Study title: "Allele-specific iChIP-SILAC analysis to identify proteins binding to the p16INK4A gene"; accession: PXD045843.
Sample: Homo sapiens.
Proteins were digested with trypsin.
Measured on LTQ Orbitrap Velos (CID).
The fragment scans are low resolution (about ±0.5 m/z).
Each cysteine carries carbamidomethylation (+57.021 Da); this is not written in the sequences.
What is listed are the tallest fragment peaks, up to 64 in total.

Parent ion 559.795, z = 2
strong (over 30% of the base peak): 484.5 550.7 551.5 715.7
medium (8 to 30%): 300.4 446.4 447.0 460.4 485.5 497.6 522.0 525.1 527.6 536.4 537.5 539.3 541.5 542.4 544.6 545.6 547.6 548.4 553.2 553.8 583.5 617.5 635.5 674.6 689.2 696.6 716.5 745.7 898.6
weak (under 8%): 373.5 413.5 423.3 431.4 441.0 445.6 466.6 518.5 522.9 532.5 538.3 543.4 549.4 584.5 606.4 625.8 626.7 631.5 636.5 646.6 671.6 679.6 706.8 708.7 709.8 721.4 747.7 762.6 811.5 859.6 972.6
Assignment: YGSDIVPFSK[Label:13C(6)]
Assignment confidence: secure, 99%
Competing matches: nothing close
Mods: a heavy SILAC label on K10
Monoisotopic mass: 1117.5751 Da
Matched intensity: 32%
Precursor neutral mass: 1117.575 Da
Order taken from the database: Y1-G2, P7-K10
Fragment ions: y4 484.5, y5 583.5, y6 696.6, y7 811.5, y8 898.6, b4 423.3, b5 536.4, b6 635.5, y6-NH3 679.6, b6-H2O 617.5, p-H2O++ 550.7, y4 isotope 485.5, y5 isotope 584.5, b6 isotope 636.5